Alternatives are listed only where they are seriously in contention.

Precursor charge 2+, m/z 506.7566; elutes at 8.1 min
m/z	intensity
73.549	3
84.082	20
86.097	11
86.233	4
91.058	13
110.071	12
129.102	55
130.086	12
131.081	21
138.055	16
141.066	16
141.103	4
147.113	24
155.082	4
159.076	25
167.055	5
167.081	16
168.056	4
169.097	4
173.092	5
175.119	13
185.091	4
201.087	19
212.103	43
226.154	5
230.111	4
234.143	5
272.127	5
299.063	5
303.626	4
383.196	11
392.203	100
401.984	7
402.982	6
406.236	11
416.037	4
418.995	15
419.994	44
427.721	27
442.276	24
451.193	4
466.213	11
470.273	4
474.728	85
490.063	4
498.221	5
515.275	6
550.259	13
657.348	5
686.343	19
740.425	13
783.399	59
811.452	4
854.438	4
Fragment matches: y1 = 147.113, y2 = 234.143, y4 = 470.273, y6 = 686.343, y7 = 783.399, y7^2 = 392.203, y8 = 854.438, y8^2 = 427.721, b2 = 159.076, b3 = 230.111, y1-H2O = 129.102, y1-NH3 = 130.086, y7-H2O^2 = 383.196, b2-H2O = 141.066, b3-H2O = 212.103, a2 = 131.081, int AP-CO = 141.103, int PS-H2O = 167.081, int AP = 169.097, int PS = 185.091, int PSEH = 451.193, int PSEHV = 550.259, imm K-NH3 = 84.082, imm H = 110.071
Rank 1: ASAPSEHVSK (confident)
Mods: none; Mass error: +0.1 ppm; Explained intensity: 59%; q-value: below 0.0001; Species: Nasonia vitripennis; Observed mass: 1011.499 Da; Residues the ladder does not order: A1-S2, S5-E6, H7-V8

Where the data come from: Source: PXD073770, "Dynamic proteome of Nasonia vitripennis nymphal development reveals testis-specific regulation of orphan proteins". This sample is of Nasonia vitripennis origin. The protease here was trypsin. Spectra were acquired on Q Exactive HF.